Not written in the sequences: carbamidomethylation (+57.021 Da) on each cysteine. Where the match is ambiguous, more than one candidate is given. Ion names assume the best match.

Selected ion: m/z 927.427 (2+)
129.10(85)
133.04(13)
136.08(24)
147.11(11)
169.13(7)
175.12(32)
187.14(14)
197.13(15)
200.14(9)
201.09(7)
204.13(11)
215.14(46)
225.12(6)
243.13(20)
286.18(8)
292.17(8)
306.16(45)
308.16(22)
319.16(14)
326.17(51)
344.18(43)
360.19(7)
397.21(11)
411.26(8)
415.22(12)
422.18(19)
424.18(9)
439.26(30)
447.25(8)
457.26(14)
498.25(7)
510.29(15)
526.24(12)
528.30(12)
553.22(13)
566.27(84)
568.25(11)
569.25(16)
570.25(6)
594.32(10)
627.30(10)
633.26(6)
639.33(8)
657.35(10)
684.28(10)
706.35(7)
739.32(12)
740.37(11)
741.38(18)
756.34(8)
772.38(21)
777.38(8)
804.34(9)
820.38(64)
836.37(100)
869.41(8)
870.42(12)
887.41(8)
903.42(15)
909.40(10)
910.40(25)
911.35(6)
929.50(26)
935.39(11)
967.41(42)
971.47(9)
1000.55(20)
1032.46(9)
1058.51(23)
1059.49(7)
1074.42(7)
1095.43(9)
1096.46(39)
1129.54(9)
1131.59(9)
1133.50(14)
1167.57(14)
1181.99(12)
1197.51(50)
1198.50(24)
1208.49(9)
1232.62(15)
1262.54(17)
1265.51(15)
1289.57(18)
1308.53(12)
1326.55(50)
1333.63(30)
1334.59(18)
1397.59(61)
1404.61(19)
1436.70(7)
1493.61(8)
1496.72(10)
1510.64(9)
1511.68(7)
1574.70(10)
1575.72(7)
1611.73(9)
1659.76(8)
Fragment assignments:
- y1+, 175.12
- y3+, 422.18
- y4+, 553.22
- y7+, 820.38
- y8+, 967.41
- y9+, 1096.46
- y10+, 1197.51
- y11+, 1326.55
- y12+, 1397.59
- y13+, 1510.64
- y14+, 1611.73
- b2+, 243.13
- b3+, 344.18
- b4+, 457.26
- b5+, 528.30
- b6+, 657.35
- y8-CH4SO+, 903.42
- y9-CH4SO+, 1032.46
- y10-CH4SO+, 1133.50
- y11-CH4SO+, 1262.54
- y11-H2O+, 1308.53
- b2-H2O+, 225.12
- b3-H2O+, 326.17
- b4-H2O+, 439.26
- b5-H2O+, 510.29
- b6-H2O+, 639.33
- b7-H2O+, 740.37
- b8-H2O+, 869.41
- a2+, 215.14
- internal-TIA, 286.18
- internal-TIAE, 415.22
- Imm-C(cam), 133.04
Top hit: EITIAETEM(ox)PGLMSCR, 0.50 or EITIAETEMPGLM(ox)SCR, 0.50
Neutral mass: 1852.839 Da
Probable second peptide in the scan: AGYKPGDDMCLGLDCASTEFFKDGK, 3+, precursor 928.08. Ions: y1+ 147.11, y2+ 204.13, y3+ 319.16, y5+ 594.32, b9+ 935.39, y9+ 1058.51, b10+ 1095.43, y12+ 1404.61

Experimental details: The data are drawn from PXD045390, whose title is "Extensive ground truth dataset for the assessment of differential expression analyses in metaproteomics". Protein digestion was performed with trypsin. Mass spectrometer: Orbitrap Exploris 480. Fragmentation method: HCD.